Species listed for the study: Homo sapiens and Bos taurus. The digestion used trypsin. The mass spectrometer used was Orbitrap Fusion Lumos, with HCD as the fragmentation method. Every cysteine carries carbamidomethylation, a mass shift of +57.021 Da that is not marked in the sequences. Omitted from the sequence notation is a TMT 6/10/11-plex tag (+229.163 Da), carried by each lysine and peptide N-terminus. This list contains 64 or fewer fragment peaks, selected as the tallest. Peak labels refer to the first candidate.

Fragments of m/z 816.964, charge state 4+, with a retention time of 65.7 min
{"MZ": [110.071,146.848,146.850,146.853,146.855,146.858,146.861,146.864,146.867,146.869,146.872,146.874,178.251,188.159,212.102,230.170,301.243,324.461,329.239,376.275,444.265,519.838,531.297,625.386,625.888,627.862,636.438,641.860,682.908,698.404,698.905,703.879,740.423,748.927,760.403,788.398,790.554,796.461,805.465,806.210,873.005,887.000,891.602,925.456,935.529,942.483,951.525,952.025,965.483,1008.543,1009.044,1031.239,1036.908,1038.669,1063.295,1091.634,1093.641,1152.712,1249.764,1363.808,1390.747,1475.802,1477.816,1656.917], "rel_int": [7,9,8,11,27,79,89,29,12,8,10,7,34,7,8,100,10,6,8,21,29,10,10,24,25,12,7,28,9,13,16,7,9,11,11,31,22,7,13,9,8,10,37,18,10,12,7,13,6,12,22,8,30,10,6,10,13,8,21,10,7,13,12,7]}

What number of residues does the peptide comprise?
Its length is 20 residues.

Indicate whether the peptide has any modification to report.
None.

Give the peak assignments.
376.275: y1, 790.554: y3, 891.602: y4, 1038.669: y5, 519.838: y5^2+, 1152.712: y6, 1249.764: y7, 625.386: y7^2+, 1363.808: y8, 935.529: y12^2+, 329.239: b1, 444.265: b2, 531.297: b3, 788.398: b5, 925.456: b6, 641.860: b7^2+, 698.404: b8^2+, 748.927: b9^2+, 805.465: b10^2+, 887.000: b11^2+, 951.525: b12^2+, 1008.543: b13^2+, 796.461: b10-18^2+, 301.243: a1, 760.403: a5, 110.071: imm(H), 230.170: cleaved tag, 625.888: y7^2+ 13C, 698.905: b8^2+ 13C, 952.025: b12^2+ 13C, 1009.044: b13^2+ 13C

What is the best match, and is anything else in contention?
- VDSQEHKITLYENPNFTGKK - 99%

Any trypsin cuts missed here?
Cleavage was missed after K7 and K19, for a total of 2.

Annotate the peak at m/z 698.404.
That's b8^2+ at m/z 698.404, in other words the first 8 residues (VDSQEHKI), charge 2+.